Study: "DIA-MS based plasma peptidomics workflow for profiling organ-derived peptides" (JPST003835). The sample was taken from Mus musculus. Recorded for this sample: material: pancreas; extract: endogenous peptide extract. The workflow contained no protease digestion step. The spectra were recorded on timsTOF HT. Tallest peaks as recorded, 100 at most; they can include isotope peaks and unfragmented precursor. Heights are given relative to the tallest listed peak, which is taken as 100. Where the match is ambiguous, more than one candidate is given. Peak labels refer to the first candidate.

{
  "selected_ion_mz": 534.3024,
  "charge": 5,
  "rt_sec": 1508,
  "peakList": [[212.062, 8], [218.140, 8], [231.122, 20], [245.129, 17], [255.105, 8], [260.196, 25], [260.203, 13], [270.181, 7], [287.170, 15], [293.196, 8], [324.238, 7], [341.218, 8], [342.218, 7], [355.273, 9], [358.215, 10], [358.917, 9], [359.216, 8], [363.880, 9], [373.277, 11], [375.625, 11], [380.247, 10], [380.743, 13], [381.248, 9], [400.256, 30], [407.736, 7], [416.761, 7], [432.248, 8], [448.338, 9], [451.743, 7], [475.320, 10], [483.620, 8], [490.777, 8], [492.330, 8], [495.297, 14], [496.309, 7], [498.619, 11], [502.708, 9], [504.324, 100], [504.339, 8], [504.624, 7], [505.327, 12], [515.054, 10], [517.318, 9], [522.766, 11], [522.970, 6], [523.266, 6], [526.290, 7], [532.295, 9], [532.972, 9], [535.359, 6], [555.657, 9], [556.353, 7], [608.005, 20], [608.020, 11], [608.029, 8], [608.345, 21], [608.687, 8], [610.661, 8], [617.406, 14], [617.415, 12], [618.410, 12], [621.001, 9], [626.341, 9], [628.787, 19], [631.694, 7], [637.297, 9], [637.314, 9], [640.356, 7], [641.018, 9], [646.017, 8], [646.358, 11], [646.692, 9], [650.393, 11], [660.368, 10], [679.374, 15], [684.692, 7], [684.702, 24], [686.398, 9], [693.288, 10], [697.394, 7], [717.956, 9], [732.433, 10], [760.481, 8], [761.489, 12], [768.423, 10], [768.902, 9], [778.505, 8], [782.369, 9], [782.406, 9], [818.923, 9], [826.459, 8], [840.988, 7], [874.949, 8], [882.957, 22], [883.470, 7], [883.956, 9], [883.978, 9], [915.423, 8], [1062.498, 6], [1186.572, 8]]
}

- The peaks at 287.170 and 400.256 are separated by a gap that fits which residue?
  Difference 113.086, in line with leucine or isoleucine (L/I) (residue mass 113.084).

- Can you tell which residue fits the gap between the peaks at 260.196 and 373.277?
  Subtraction gives 113.081, which matches the residue mass of leucine or isoleucine (L/I) (113.084).

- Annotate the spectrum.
  - y2, 260.20
- y3, 373.28
- y4, 504.32
- y5, 617.41
- y6, 732.43
- b3, 287.17
- b4, 400.26
- b7, 778.51
- b9++, 495.30
- b13+++, 498.62
- b14+++, 532.30
- b16+++, 608.01
- b17+++, 646.02
- b5-NH3, 496.31
- b7-H2O, 760.48
- b7-H2O++, 380.74
- b12-H2O++, 660.37
- int IML, 358.22
- int IIKH, 492.33
- b7-H2O++ M+1, 381.25
- y4 M+1, 505.33

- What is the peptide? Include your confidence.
  1. SAKIIKHPNFNSRTLNNDIMLIK (very strong)

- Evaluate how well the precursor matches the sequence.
  We calculate m/z 534.3011, so the error is +2.5 ppm.

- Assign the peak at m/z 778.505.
  m/z: 778.505 | Ion: b7 | Description: the first 7 residues (SAKIIKH), charge 1+

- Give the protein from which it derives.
  Trypsin-4 (Try4, Q9R0T7), residues 90 to 112; it is shared, with other genes numbering 1.

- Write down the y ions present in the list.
  y2, y3, y4, y5 and y6.